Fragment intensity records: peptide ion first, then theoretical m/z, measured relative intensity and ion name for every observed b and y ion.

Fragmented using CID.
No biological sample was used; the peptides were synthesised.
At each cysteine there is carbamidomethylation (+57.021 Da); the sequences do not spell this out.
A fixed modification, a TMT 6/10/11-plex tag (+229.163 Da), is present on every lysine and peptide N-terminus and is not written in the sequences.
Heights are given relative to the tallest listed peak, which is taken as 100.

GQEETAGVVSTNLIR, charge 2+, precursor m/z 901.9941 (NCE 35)
287.192 8 b1
288.203 2 y2
401.287 4 y3
401.743 1 y7++
415.250 31 b2
479.788 1 y9++
515.330 12 y4
544.293 65 b3
616.378 7 y5
673.335 60 b4
703.410 34 y6
774.383 43 b5
802.478 46 y7
845.420 48 b6
958.568 59 y9
1001.510 100 b8
1029.605 45 y10
1100.578 69 b9
1130.653 74 y11
1187.611 9 b10
1259.695 50 y12
1288.658 3 b11
1388.738 17 y13
1402.701 12 b12
1515.785 16 b13
1516.797 26 y14
1628.869 27 b14

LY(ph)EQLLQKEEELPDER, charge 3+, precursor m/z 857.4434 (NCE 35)
304.162 20 y2
315.166 2 y5++
343.254 4 b1
516.241 5 y4
586.284 3 b2
629.325 10 y5
687.359 5 y9++
715.327 3 b3
751.388 5 y10++
758.368 5 y6
777.938 8 b8++
807.930 12 y11++
842.460 11 b9++
843.385 9 b4
887.411 5 y7
906.981 13 b10++
928.502 5 y13++
956.469 5 b5
971.502 36 b11++
993.023 2 y14++
1016.453 3 y8
1028.044 38 b12++
1069.553 5 b6
1076.571 2 b13++
1114.538 3 y15++
1134.084 100 b14++
1197.612 4 b7
1198.606 14 b15++

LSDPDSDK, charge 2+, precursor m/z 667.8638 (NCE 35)
343.254 8 b1
376.276 35 y1
430.286 5 b2
491.303 2 y2
496.740 2 y7++
545.313 100 b3
578.335 33 y3
642.366 6 b4
693.362 2 y4
757.393 24 b5
790.414 85 y5
844.425 2 b6
905.441 5 y6
959.452 22 b7
992.473 7 y7

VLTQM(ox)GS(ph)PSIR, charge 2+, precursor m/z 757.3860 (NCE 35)
288.203 5 y2
329.239 8 b1
375.235 1 y3
442.323 7 b2
472.288 100 y4
543.370 5 b3
593.270 1 y10++
639.286 1 y5
671.429 7 b4
696.308 3 y6
818.464 4 b5
843.343 2 y7
875.486 3 b6
1042.484 2 b7
1072.449 3 y9
1139.537 2 b8
1185.533 5 y10
1339.653 4 b10

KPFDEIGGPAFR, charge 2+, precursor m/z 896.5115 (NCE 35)
359.206 2 y7++
490.277 4 y4
547.299 4 y5
587.428 72 b1
594.855 3 b6++
604.320 8 y6
623.366 4 b7++
651.877 8 b8++
684.481 1 b2
700.403 5 b9++
717.404 30 y7
735.922 11 b10++
809.456 9 b11++
831.549 3 b3
846.447 100 y8
946.576 89 b4
961.474 3 y9
1075.619 17 b5
1108.542 2 y10
1188.703 9 b6
1205.595 94 y11
1245.724 5 b7
1302.746 6 b8
1470.836 3 b10
1617.904 8 b11

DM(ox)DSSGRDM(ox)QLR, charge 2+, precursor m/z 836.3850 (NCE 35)
533.259 17 y9++
563.297 50 y4
607.260 83 b3
664.290 100 y11++
1065.511 67 y9
1109.473 50 b8

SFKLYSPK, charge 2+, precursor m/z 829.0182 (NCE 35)
317.202 6 b1
376.276 35 y1
464.271 6 b2
467.810 4 b4++
473.328 100 y2
549.342 10 b5++
560.361 44 y3
592.858 14 b6++
597.387 13 y6++
641.384 4 b7++
670.921 32 y7++
723.424 38 y4
821.529 28 b3
836.508 16 y5
934.613 48 b4
1097.676 60 b5
1184.708 70 b6
1193.766 9 y6
1281.761 2 b7
1340.834 8 y7

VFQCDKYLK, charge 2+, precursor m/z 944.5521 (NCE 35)
329.239 11 b1
376.276 27 y1
476.307 6 b2
489.360 8 y2
505.344 51 y4++
562.858 3 y5++
604.366 9 b3
618.844 7 b6++
642.873 7 y6++
652.423 8 y3
700.376 11 b7++
706.902 9 y7++
756.918 21 b8++
764.396 7 b4
780.436 35 y8++
879.423 100 b5
1009.681 98 y4
1124.708 15 y5
1236.681 12 b6
1284.739 19 y6
1399.744 12 b7
1412.797 10 y7
1512.828 37 b8
1559.866 27 y8

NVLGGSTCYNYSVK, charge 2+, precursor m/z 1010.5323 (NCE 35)
344.213 39 b1
376.276 51 y1
443.282 62 b2
475.344 18 y2
556.366 62 b3
562.376 35 y3
613.387 29 b4
670.409 20 b5
704.342 2 y10++
725.440 28 y4
757.441 24 b6
789.395 3 y12++
838.929 2 y13++
839.482 35 y5
858.488 16 b7
1018.519 13 b8
1162.576 27 y7
1181.582 17 b9
1263.624 30 y8
1295.625 29 b10
1350.656 19 y9
1407.678 33 y10
1458.688 29 b11
1464.699 100 y11
1545.720 23 b12
1577.783 53 y12
1644.789 25 b13
1676.852 13 y13